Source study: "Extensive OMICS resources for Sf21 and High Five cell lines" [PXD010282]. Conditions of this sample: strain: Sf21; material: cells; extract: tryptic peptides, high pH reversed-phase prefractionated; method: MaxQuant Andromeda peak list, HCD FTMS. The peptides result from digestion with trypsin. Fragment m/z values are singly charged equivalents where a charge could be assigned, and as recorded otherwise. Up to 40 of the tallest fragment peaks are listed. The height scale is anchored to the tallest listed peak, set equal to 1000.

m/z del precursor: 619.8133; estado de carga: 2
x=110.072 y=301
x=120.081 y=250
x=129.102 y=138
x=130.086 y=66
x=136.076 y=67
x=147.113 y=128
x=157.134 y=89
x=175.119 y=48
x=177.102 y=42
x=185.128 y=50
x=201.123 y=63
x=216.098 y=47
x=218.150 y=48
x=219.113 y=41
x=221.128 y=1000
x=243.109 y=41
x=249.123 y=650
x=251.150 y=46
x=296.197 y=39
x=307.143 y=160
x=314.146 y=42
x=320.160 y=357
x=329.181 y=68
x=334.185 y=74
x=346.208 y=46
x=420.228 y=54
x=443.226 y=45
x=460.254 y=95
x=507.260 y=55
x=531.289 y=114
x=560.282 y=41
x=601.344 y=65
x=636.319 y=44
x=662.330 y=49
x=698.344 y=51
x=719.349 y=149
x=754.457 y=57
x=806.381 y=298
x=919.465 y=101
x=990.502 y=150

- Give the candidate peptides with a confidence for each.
  TFALSGMANQAK, near certain, 99%

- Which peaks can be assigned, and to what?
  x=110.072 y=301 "?"
x=120.081 y=250 "imm. F"
x=129.102 y=138 "y1-18"
x=130.086 y=66 "y1-17"
x=136.076 y=67 "?"
x=147.113 y=128 "y1"
x=157.134 y=89 "int AL-28"
x=175.119 y=48 "?"
x=177.102 y=42 "?"
x=185.128 y=50 "int AL"
x=201.123 y=63 "y2-17"
x=216.098 y=47 "?"
x=218.150 y=48 "y2"
x=219.113 y=41 "int FA"
x=221.128 y=1000 "a2"
x=243.109 y=41 "int NQ"
x=249.123 y=650 "b2"
x=251.150 y=46 "?"
x=296.197 y=39 "?"
x=307.143 y=160 "?"
x=314.146 y=42 "int ANQ"
x=320.160 y=357 "b3"
x=329.181 y=68 "y3-17"
x=334.185 y=74 "?"
x=346.208 y=46 "y3"
x=420.228 y=54 "?"
x=443.226 y=45 "y4-17"
x=460.254 y=95 "y4"
x=507.260 y=55 "?"
x=531.289 y=114 "y5"
x=560.282 y=41 "y11-18(2+)"
x=601.344 y=65 "?"
x=636.319 y=44 "?"
x=662.330 y=49 "y6"
x=698.344 y=51 "?"
x=719.349 y=149 "y7"
x=754.457 y=57 "?"
x=806.381 y=298 "y8"
x=919.465 y=101 "y9"
x=990.502 y=150 "y10"

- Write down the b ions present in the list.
  b2 and b3.